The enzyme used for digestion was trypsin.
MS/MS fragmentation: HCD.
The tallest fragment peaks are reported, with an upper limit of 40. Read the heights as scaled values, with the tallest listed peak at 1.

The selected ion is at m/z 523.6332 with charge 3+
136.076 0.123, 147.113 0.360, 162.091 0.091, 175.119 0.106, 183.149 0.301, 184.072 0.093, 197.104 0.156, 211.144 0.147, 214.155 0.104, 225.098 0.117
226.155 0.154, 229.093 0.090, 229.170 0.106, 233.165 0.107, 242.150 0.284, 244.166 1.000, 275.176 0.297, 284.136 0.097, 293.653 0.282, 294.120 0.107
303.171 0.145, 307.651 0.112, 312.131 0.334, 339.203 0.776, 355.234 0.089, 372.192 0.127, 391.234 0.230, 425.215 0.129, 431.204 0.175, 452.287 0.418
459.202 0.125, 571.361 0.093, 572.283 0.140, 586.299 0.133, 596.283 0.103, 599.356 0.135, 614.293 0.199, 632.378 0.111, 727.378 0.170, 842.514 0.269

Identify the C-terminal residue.
It is lysine (K).

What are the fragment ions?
{"147.11": "y(1) +K", "244.17": "y(2) +P", "391.23": "y(3) +F", "632.38": "y(5) +QL", "842.51": "y(7) +PI", "303.17": "b(2) +[+42.0106]-LF", "614.29": "b(5) +SSH", "307.65": "b(5)²⁺", "727.38": "b(6) +L", "226.16": "y(2)-H2O", "372.19": "b(3)-H2O", "596.28": "b(5)-H2O", "275.18": "a(2)", "586.30": "a(5)", "294.12": "internal SSH-H2O", "312.13": "internal SSH", "339.20": "internal PIQ", "355.23": "internal IQL", "425.22": "internal SSHL", "452.29": "internal LPIQ", "459.20": "internal FSSH", "599.36": "internal PIQLF"}

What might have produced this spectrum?
[+42.0106]-LFSSHLPIQLFPK
Reliability: confident, 99%
Next best: none close

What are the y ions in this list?
y1, y2, y3, y5 and y7.

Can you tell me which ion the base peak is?
Peak m/z 244.166 -> y(2): the last 2 residues (PK), charge 1+.

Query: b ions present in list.
b2, b5 and b6.

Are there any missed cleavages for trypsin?
No.